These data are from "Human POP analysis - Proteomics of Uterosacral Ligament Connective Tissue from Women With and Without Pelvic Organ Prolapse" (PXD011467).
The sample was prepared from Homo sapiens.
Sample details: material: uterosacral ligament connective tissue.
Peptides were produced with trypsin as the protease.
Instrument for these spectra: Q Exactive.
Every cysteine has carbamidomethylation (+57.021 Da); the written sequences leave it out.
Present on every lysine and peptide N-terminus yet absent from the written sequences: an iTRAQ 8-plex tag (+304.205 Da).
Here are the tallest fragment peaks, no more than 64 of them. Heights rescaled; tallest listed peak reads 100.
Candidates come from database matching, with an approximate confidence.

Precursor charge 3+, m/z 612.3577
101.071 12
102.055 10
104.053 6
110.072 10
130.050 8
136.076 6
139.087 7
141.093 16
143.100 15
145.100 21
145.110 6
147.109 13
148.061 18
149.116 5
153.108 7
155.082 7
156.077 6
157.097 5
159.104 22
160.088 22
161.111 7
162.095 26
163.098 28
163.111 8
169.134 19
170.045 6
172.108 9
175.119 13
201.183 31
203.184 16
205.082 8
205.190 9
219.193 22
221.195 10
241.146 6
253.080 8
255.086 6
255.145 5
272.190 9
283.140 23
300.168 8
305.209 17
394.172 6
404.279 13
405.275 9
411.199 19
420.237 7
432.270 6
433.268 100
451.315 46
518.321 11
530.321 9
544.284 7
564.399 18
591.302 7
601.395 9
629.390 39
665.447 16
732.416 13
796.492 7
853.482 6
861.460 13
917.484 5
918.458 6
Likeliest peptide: QPVPGQQMTLK - high
Mods: only the fixed ones | Chemical formula: C67[13C]14H139N21[15N]2O22S | Theoretical neutral mass: 1834.0596 Da | Precursor mass error: -4.5 ppm | Intensity explained: 37% | Bonds covered: 7 of 10 | Neutral mass: 1834.051 Da | Residues the ladder does not order: P4-Q7
Identified fragments:
433.268 → b1
451.315 → y1
629.390 → b3
283.140 → int(PGQ)
411.199 → int(PGQQ)
564.399 → y2
305.209 → intact tag
665.447 → y3
101.071 → Imm-Q
601.395 → a3
405.275 → a1
530.321 → b2
796.492 → y4
104.053 → Imm-M